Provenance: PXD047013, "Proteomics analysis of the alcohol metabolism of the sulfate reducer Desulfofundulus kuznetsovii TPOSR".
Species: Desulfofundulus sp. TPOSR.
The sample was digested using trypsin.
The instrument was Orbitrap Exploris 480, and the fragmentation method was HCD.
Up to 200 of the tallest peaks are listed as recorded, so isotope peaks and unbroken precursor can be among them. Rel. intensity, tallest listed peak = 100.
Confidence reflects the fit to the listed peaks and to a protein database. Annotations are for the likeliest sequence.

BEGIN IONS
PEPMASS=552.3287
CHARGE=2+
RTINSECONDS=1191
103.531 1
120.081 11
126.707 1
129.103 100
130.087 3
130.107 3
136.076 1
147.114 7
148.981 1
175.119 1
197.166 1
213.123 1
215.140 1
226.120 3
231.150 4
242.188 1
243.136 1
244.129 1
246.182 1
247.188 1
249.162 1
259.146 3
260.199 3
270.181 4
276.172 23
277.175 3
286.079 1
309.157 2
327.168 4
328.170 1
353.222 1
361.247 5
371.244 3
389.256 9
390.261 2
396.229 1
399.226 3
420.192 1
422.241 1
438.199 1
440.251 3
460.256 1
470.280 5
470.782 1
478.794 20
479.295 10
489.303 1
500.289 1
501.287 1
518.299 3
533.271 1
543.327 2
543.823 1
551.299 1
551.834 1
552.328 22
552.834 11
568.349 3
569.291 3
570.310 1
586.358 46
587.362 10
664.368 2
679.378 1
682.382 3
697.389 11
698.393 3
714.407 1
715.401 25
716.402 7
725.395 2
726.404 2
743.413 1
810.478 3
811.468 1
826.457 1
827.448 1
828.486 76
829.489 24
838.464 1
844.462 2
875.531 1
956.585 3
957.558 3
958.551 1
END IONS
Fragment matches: 147.114: y1 +K, 260.199: y2 +L, 361.247: y3 +T, 489.303: y4 +Q, 586.358: y5 +P, 715.401: y6 +E, 828.486: y7 +I, 956.585: y8 +K, 478.794: y8++, 276.172: b2 +FK, 389.256: b3 +I, 518.299: b4 +E, 743.413: b6 +PQ, 844.462: b7 +T, 129.103: y1-H2O, 130.087: y1-NH3, 242.188: y2-H2O, 568.349: y5-H2O, 697.389: y6-H2O, 810.478: y7-H2O, 470.280: y8-NH3++, 259.146: b2-NH3, 371.244: b3-H2O, 500.289: b4-H2O, 725.395: b6-H2O, 826.457: b7-H2O, 543.327: parent-H2O++, 552.328: parent++, 215.140: internal TL, 226.120: internal PQ, 243.136: internal IE, 309.157: internal PQT-H2O, 327.168: internal PQT, 440.251: internal PQTL, 120.081: F immonium, 130.107: y1-H2O 13C, 277.175: b2 13C, 328.170: internal PQT 13C, 390.261: b3 13C, 470.782: y8-NH3++ 13C, 479.295: y8++ 13C, 543.823: parent-H2O++ 13C, 552.834: parent++ 13C, 587.362: y5 13C, 698.393: y6-H2O 13C, 716.402: y6 13C, 726.404: b6-H2O 13C, 829.489: y7 13C
Match: FKIEPQTLK (prob. 99%)
Mods: none | Precursor error: +3.8 ppm | Matched intensity: 91% | Bond coverage: 8 of 8 | Observed mass: 1102.643 Da | Stretches of unproven order: none